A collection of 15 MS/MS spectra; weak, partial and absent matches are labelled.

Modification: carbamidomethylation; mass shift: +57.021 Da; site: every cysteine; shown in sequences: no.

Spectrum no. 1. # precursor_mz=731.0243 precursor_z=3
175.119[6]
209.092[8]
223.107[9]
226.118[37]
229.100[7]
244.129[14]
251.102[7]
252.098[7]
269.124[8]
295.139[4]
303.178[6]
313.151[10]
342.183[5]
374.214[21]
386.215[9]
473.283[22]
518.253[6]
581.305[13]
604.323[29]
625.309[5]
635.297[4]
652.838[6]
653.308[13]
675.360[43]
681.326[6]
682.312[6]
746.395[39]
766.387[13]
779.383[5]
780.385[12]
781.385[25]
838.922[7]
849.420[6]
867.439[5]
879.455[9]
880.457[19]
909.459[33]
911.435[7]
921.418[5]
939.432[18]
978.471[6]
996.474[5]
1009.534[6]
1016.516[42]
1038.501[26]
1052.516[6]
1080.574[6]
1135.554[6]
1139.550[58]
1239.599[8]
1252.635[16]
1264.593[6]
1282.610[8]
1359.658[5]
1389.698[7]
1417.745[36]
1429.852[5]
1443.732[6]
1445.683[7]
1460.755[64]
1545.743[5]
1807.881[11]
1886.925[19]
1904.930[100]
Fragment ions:
175.119 y1
303.178 y3
374.214 y4
473.283 y5
604.323 y6
675.360 y7
746.395 y8
909.459 y9
1038.501 y10
1139.550 y11
1252.635 y12
1389.698 y13
838.922 y16(2+)
1807.881 y17
1904.930 y18
939.432 b8
1052.516 b9
1282.610 b11
1445.683 b12
1545.743 y15-H2O
1886.925 y18-H2O
269.124 b2-H2O
921.418 b8-H2O
518.253 b9-NH3(2+)
1135.554 b10-H2O
1264.593 b11-H2O
911.435 a8
229.100 int. PM
342.183 int. PML
653.308 int. PMLSSH
Sequences that fit:
1) [+43.0058]-DKPMLSSHLTEYAAMVAAGR (prob. 65%)
2) DK[+43.0058]PMLSSHLTEYAAMVAAGR (prob. 20%)
The fragments leave the site open.

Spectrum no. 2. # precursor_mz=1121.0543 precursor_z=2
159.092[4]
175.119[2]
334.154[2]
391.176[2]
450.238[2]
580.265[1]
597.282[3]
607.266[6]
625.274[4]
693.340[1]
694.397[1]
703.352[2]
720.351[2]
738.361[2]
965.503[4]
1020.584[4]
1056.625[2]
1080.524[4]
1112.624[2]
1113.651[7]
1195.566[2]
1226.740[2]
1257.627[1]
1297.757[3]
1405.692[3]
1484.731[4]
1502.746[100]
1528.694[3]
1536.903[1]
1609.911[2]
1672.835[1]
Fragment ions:
175.119 y1
965.503 y8
1080.524 y9
1195.566 y10
1405.692 y12
703.352 y12(2+)
1502.746 y13
1672.835 y15
625.274 b5
738.361 b6
1484.731 y13-H2O
607.266 b5-H2O
720.351 b6-H2O
597.282 a5
334.154 int. FW
391.176 int. FWG
159.092 imm. W
Sequences that fit:
1) SFFWGIPPLDDANTLYVER isolated at M+1 (prob. 90%)
Share of listed intensity explained: 82%
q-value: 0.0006

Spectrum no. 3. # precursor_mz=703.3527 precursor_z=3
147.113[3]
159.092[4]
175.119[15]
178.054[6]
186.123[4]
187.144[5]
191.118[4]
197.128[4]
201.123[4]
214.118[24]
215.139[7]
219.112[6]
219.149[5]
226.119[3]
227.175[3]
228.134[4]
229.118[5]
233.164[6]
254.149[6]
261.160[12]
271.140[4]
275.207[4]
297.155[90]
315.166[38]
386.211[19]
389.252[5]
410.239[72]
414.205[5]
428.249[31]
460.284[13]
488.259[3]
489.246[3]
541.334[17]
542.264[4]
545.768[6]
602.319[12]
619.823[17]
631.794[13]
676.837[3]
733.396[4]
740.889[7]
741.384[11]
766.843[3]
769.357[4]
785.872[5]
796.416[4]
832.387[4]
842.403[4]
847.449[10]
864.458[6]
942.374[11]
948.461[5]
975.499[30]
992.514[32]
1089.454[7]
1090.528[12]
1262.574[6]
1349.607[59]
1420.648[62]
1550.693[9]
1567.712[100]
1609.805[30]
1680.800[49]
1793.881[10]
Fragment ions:
147.113 y1
275.207 y2
389.252 y3
460.284 y4
733.396 y6
847.449 y7
975.499 y9
488.259 y9(2+)
1090.528 y10
545.768 y10(2+)
1262.574 y12
631.794 y12(2+)
1349.607 y13
1420.648 y14
1567.712 y15
1680.800 y16
1793.881 y17
214.118 b2
315.166 b3
428.249 b4
541.334 b5
1550.693 y15-NH3
832.387 y16-NH3(2+)
297.155 b3-H2O
410.239 b4-H2O
186.123 a2
187.144 int. LT-CO
191.118 int. FA-CO
197.128 int. LT-H2O
215.139 int. LT
219.112 int. FA
227.175 int. LL
233.164 int. LF-CO
261.160 int. LF
Sequences that fit:
1) [+43.0058]-GLTLLFASGDDGANCIANKK (prob. 90%)
Share of listed intensity explained: 75%
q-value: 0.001

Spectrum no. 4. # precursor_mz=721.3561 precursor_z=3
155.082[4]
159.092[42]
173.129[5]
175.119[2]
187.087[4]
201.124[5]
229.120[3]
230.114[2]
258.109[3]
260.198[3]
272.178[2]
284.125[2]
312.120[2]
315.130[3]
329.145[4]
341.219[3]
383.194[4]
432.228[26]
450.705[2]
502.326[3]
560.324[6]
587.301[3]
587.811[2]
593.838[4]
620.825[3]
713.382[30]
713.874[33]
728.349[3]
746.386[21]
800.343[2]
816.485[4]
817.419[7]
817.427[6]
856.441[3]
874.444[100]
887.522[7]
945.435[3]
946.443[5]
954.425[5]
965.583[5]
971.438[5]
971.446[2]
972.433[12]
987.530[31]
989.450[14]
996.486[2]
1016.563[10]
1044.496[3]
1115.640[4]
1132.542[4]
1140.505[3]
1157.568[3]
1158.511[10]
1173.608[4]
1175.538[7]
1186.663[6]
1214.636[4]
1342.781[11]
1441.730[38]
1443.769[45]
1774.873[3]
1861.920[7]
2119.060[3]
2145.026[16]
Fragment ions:
432.228 y4
560.324 y5
746.386 y7
817.427 y8
874.444 y9
987.530 y10
1173.608 y11
587.301 y11(2+)
1774.873 y17
1861.920 y18
230.114 b4(2+)
989.450 b9
1175.538 b10
856.441 y9-H2O
284.125 b2-NH3
800.343 b7-NH3
450.705 b8-H2O(2+)
971.446 b9-H2O
972.433 b9-NH3
1158.511 b10-NH3
728.349 b14-H2O(2+)
155.082 int. PG
258.109 int. AGE
315.130 int. GAGE
159.092 imm. W
Sequences that fit:
1) [+43.0058]-KESAQTETAWIGAGEKPGMK (prob. 90%)
Share of listed intensity explained: 51%
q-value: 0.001

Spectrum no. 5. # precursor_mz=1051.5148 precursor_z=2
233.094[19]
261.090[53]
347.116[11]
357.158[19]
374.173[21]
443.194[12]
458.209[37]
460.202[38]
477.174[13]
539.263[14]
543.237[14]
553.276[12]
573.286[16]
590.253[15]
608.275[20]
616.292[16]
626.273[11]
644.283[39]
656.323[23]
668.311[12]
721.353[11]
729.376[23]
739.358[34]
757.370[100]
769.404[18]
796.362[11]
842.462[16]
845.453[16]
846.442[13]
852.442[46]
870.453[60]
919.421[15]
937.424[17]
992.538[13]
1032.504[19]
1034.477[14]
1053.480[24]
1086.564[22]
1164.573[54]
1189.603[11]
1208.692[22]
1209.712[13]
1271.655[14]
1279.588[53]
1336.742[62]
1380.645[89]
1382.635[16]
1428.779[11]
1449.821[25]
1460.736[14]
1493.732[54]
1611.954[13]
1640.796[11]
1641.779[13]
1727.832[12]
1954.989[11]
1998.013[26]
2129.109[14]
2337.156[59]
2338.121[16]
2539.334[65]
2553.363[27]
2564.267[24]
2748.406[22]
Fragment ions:
539.263 y4
668.311 y5
796.362 y6
1164.573 y10
1279.588 y11
1380.645 y12
1493.732 y13
1640.796 y14
1727.832 y15
261.090 b2
374.173 b3
608.275 b5
721.353 b6
937.424 b8
443.194 b4-H2O
919.421 b8-H2O
1032.504 b9-H2O
233.094 a2
Sequences that fit:
1) MEISFLTDLPSAQEMNFK isolated at M+1 (prob. 90%)
Share of listed intensity explained: 30%
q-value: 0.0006

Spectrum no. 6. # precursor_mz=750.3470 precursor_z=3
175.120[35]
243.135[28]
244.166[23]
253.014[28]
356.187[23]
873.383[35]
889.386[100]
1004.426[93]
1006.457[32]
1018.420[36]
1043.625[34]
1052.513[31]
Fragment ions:
175.120 y1
889.386 y7
1018.420 y8
873.383 b7
1004.426 b8
Sequences that fit:
1) TQFHDLMMLLESFDYMAR isolated at M+1 (prob. 90%)
Share of listed intensity explained: 60%
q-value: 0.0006

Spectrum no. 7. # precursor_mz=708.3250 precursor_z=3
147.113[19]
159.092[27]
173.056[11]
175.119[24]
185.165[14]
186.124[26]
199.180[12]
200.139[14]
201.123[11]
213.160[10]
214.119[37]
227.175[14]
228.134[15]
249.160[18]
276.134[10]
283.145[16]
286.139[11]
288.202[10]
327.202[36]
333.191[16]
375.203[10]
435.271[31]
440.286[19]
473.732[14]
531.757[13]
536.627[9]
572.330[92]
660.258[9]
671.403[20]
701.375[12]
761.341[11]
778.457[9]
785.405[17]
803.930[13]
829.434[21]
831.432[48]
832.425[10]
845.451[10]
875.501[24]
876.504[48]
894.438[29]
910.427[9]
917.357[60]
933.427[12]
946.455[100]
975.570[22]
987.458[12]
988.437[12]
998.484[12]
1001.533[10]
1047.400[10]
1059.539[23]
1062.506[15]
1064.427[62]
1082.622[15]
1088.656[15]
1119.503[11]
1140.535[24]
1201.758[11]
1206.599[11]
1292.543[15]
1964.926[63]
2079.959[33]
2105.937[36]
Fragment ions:
175.119 y1
288.202 y2
435.271 y3
572.330 y4
671.403 y5
831.432 y6
946.455 y7
473.732 y7(2+)
1059.539 y8
1206.599 y9
933.427 y15(2+)
1964.926 y16
917.357 b8
1064.427 b9
1292.543 b11
1047.400 b9-NH3
Sequences that fit:
1) [+43.0058]-DVGSRDEDFIDCVHFIR (prob. 80%)

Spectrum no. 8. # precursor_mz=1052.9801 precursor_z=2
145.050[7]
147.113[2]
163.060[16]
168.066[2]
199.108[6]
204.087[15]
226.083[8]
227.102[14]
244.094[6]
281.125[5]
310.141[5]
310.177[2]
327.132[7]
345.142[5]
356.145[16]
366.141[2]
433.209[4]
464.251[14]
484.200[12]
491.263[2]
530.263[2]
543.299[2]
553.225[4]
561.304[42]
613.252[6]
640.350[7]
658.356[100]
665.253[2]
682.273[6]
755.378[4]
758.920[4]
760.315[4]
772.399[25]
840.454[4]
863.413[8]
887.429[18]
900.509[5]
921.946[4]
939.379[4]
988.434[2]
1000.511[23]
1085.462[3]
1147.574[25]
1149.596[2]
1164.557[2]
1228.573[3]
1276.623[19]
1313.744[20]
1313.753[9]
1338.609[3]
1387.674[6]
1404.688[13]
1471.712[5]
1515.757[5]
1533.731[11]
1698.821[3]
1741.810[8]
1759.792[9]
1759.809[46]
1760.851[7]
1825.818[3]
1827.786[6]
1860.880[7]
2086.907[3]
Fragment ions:
147.113 y1
310.177 y2
464.251 y4
561.304 y5
658.356 y6
772.399 y7
887.429 y8
1000.511 y9
1147.574 y10
1276.623 y11
1404.688 y12
1533.731 y13
1759.809 y15
1860.880 y16
244.094 b2
345.142 b3
755.378 y7-NH3
1741.810 y15-H2O
226.083 b2-H2O
327.132 b3-H2O
553.225 b5-H2O
682.273 b6-H2O
939.379 b8-H2O
199.108 int. TP
227.102 int. PE
356.145 int. PEE
613.252 int. PEEQE
760.315 int. PEEQEF
Sequences that fit:
1) ENTPEEQEFLDNPPPGYK isolated at M+1 (prob. 99%)
Share of listed intensity explained: 69%
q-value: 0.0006

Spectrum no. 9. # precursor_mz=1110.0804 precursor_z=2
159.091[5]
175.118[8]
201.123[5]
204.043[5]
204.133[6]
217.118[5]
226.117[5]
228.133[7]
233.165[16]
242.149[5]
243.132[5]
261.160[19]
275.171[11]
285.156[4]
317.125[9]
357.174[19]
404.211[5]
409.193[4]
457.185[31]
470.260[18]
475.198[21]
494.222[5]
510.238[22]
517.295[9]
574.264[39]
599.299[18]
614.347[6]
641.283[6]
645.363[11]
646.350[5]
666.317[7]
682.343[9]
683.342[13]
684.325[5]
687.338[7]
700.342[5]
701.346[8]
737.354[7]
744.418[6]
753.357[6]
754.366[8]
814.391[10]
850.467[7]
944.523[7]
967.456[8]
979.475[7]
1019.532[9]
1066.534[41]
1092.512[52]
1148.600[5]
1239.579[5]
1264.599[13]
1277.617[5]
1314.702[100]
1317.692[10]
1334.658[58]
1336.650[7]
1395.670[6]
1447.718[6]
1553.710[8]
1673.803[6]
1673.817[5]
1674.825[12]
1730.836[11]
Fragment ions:
204.133 y2
275.171 y3
404.211 y4
517.295 y5
645.363 y6
744.418 y7
1019.532 y9
1148.600 y10
1277.617 y11
1334.658 y12
1447.718 y13
1673.817 y15
1730.836 y16
979.475 y18(2+)
261.160 b2
754.366 b7-NH3
233.165 a2
285.156 int. LNG
470.260 int. VQLE
1674.825 y15+i
Sequences that fit:
1) LFLNGPEIGEEFQVQLEAGK isolated at M+1 (prob. 80%)
2) LFLN[+0.9840]GPEIGEEFQVQLEAGK (prob. 10%)
The 1 Da shift has two readings: isotope or deamidation.

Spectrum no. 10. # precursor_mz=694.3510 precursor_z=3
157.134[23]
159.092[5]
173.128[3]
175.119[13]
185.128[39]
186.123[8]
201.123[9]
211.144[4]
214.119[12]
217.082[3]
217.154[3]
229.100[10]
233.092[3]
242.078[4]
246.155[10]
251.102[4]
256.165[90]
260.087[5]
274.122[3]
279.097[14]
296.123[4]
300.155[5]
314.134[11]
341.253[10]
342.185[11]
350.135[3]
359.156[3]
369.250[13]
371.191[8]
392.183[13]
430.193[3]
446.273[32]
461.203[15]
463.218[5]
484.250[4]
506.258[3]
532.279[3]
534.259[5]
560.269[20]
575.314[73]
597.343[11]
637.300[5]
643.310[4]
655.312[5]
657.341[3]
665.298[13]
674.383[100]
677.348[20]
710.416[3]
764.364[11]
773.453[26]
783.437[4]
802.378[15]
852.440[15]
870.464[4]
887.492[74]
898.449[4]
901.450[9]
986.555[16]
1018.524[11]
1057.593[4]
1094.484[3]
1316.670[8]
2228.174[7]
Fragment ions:
175.119 y1
246.155 y2
446.273 y4
575.314 y5
674.383 y6
773.453 y7
887.492 y8
986.555 y9
1057.593 y10
1316.670 y13
279.097 b2
392.183 b3
463.218 b4
534.259 b5
665.298 b6
764.364 b7
1094.484 b11
870.464 y8-NH3
251.102 a2
506.258 a5
637.300 a6
157.134 int. LA-CO
173.128 int. SL-CO
185.128 int. LA
186.123 int. VN-CO
201.123 int. SL
214.119 int. VN
217.082 int. ES
242.078 int. GSD-H2O
256.165 int. LAA
260.087 int. GSD
274.122 int. AAM
300.155 int. DLA
359.156 int. VGSD
371.191 int. DLAA
Sequences that fit:
1) YDLAAMVGSDAVNVVESLAR isolated at M+1 (prob. 99%)
Share of listed intensity explained: 74%
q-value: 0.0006

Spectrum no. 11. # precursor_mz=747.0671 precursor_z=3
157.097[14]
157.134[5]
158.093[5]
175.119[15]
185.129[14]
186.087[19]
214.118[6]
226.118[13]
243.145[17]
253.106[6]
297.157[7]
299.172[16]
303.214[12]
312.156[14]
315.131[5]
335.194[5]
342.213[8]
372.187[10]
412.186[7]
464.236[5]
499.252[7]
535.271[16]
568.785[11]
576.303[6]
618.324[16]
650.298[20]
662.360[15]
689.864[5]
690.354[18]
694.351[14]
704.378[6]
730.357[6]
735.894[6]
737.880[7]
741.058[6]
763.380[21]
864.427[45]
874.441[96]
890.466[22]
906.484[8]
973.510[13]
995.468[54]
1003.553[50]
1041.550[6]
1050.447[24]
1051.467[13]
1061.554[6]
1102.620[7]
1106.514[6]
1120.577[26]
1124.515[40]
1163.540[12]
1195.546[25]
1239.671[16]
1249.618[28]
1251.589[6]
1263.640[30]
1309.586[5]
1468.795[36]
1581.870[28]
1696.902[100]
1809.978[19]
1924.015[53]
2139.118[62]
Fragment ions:
175.119 y1
303.214 y2
576.303 y5
690.354 y6
890.466 y8
1003.553 y9
1102.620 y10
1239.671 y11
1468.795 y13
1581.870 y14
1696.902 y15
1809.978 y16
1924.015 y17
1041.550 y19(2+)
2139.118 y20
157.097 b2
214.118 b3
568.785 b11(2+)
618.324 b12(2+)
158.093 y1-NH3
1061.554 y20-NH3(2+)
297.157 b4-H2O
412.186 b5-NH3
741.058 p-NH3(3+)
372.187 int. TVNG
Sequences that fit:
1) VGGTNLDITQHVITVNGSEKR isolated at M+1 (prob. 99%)
Share of listed intensity explained: 44%
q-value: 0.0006

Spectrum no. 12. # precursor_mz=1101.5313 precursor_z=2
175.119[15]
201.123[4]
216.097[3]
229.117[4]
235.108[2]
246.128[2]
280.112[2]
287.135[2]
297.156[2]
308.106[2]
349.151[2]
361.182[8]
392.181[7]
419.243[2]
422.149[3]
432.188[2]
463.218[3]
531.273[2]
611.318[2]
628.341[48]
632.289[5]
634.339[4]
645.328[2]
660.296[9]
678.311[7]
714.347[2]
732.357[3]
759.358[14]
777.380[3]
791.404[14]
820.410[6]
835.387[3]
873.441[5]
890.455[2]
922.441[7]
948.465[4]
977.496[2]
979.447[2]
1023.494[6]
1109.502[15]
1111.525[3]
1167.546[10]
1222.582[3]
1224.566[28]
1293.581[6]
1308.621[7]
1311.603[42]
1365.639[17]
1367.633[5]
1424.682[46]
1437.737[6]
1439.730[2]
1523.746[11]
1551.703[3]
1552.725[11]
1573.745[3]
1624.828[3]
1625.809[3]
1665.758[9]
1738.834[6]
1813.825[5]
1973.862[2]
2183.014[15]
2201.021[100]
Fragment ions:
175.119 y1
419.243 y3
634.339 y5
820.410 y6
948.465 y7
1308.621 y10
1365.639 y11
1551.703 y12
1665.758 y13
835.387 b6
979.447 b8
632.289 b5-NH3
Sequences that fit:
1) KVCFNWGSICQWSQMIR isolated at M+2 (prob. 90%)
Share of listed intensity explained: 14%
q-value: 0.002
Further peaks fit a co-eluting peptide: DLYANTVLSGGSTMYPGIADR (2+, m/z 1101.03): b2 229.117, y3 361.182, b3 392.181, b4 463.218, y6 628.341, b6 678.311, b7 777.380, y7 791.404, b8 890.455, y8 922.441, b9 977.496, y9 1023.494, y11 1167.546, y12 1224.566, y13 1311.603, y14 1424.682, y15 1523.746, y17 1738.834

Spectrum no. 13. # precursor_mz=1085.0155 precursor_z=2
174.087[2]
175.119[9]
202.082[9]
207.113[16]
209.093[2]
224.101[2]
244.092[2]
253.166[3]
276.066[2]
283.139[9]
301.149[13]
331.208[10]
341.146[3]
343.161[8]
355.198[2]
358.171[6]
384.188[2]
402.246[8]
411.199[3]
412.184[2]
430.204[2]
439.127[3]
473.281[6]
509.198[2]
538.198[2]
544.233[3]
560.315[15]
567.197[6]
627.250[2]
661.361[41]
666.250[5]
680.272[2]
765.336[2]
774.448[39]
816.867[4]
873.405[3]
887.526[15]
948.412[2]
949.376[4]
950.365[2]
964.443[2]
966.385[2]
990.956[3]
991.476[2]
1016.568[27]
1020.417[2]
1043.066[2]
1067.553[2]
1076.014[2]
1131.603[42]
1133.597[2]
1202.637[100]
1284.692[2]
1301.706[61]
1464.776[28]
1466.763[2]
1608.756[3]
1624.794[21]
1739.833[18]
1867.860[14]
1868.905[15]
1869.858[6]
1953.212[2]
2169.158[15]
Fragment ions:
175.119 y1
331.208 y3
402.246 y4
473.281 y5
560.315 y6
661.361 y7
774.448 y8
887.526 y9
1016.568 y10
1131.603 y11
1202.637 y12
1301.706 y13
1464.776 y14
1624.794 y15
1739.833 y16
1867.860 y18
202.082 b2
301.149 b3
358.171 b4
544.233 b6
966.385 b9
1284.692 y13-NH3
283.139 b3-H2O
341.146 b4-NH3
411.199 b5-H2O
412.184 b5-NH3
949.376 b9-NH3
1020.417 b10-NH3
174.087 a2
1076.014 p-NH3(2+)
244.092 int. GAD
276.066 int. DC
343.161 int. VGAD
439.127 int. DCY
538.198 int. DCYV
Sequences that fit:
1) NSVGADCYVADEIITSAAGVR isolated at M+1 (prob. 99%)
Share of listed intensity explained: 82%
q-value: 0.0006

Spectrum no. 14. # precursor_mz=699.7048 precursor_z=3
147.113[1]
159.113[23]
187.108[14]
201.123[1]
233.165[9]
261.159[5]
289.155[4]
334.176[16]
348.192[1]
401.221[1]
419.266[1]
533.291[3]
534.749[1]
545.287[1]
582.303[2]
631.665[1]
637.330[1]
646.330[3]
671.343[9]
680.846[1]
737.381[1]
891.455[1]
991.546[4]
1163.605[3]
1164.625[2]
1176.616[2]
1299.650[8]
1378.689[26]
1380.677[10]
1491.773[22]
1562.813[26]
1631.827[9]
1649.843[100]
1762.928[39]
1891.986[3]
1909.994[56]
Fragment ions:
147.113 y1
533.291 y5
991.546 y9
1163.605 y11
582.303 y11(2+)
646.330 y12(2+)
1378.689 y13
1491.773 y14
1562.813 y15
1649.843 y16
1762.928 y17
1909.994 y18
187.108 b2
334.176 b3
637.330 y12-H2O(2+)
680.846 y13-H2O(2+)
737.381 y14-H2O(2+)
1631.827 y16-H2O
1891.986 y18-H2O
159.113 a2
201.123 int. LS
233.165 int. FL-CO
261.159 int. FL
348.192 int. FLS
Sequences that fit:
1) SVFLSALSQGDSSKRPSTTK isolated at M+1 (prob. 99%)
Share of listed intensity explained: 90%
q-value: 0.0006

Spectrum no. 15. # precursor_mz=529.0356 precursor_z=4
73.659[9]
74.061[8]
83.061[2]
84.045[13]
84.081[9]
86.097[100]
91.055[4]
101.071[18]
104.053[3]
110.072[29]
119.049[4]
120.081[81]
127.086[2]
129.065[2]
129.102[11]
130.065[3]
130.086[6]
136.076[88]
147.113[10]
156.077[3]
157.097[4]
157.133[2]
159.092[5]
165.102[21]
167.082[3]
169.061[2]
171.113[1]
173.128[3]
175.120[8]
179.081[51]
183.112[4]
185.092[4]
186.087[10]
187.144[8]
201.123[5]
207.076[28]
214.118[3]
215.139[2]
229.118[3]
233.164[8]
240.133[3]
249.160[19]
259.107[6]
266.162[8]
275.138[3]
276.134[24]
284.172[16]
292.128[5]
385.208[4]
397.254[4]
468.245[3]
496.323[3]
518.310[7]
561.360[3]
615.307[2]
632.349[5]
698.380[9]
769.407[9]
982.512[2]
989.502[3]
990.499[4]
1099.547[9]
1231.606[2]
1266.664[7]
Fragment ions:
175.120 y1
518.310 y4
632.349 y5
769.407 y6
982.512 y8
1266.664 y11
185.092 b2
385.208 b4
167.082 b2-H2O
468.245 b5-H2O
615.307 b6-H2O
157.097 a2
74.061 imm. T
84.045 imm. Q-NH3
86.097 imm. L/I
101.071 imm. Q
110.072 imm. H
120.081 imm. F
Sequences that fit:
1) PSISTFTLGQVNVHNPFVR (prob. 90%)
Share of listed intensity explained: 42%
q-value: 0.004

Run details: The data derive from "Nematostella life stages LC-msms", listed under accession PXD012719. organism=Nematostella vectensis. Enzyme used for proteolysis: trypsin. What were the spectra measured on? Q Exactive. Note that fragments of known charge are reported as if singly charged.